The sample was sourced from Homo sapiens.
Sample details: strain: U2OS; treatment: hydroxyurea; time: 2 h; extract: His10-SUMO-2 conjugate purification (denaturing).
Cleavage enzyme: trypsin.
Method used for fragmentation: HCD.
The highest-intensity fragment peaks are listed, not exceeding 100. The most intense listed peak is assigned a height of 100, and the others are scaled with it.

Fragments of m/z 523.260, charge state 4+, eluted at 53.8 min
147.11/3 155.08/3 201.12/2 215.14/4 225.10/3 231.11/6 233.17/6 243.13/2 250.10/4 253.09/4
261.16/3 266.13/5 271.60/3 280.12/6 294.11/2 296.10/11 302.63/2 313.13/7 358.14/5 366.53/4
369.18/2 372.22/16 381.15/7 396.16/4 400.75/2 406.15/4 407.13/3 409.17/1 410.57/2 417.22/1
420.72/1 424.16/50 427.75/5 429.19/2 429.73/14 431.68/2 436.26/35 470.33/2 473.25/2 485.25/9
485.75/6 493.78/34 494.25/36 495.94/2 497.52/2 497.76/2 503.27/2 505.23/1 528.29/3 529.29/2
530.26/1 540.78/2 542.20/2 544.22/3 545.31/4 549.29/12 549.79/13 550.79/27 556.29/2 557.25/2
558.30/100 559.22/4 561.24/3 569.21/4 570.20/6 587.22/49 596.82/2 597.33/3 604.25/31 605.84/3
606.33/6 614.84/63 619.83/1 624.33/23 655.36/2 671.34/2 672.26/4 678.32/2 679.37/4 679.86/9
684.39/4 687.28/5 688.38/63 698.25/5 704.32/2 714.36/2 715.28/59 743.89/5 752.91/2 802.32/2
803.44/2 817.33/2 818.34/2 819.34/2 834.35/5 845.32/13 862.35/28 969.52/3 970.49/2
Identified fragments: y1 = 147.11; y4 = 545.31; y6^2 = 400.75; y7^2 = 436.26; y8^2 = 493.78; y9^2 = 558.30; y10^2 = 614.84; y11^2 = 688.38; y13^3 = 556.29; b2 = 296.10; b3 = 424.16; b4 = 587.22; b4^2 = 294.11; b5 = 715.28; b5^2 = 358.14; b6 = 862.35; b6^2 = 431.68; y4-17 = 528.29; y5-17 = 684.39; y7-17^2 = 427.75; y8-17 = 969.52; y9-18^2 = 549.29; y9-17^2 = 549.79; y10-18^2 = 605.84; y10-17^2 = 606.33; y11-18^2 = 679.37; y11-17^2 = 679.86; y12-17^2 = 743.89; b3-18 = 406.15; b3-17 = 407.13; b4-18 = 569.21; b4-17 = 570.20; b5-17 = 698.25; b6-17 = 845.32; a3 = 396.16; a4 = 559.22; a5 = 687.28; a6 = 834.35; internal LE-28 = 215.14; internal FL-28 = 233.17; internal LE = 243.13; internal FL = 261.16; internal HQ = 266.13; internal HQY = 429.19; internal FLED = 505.23; internal HQYQ = 557.25
Match: [+43.0058]-DHQYQFLEDAVRNQRK (firm)
Mods: carbamylation on the N-terminus | Chemical formula: C89H136N30O29 | Backbone bonds with an ion: 11 of 15 | Observed mass: 2089.011 Da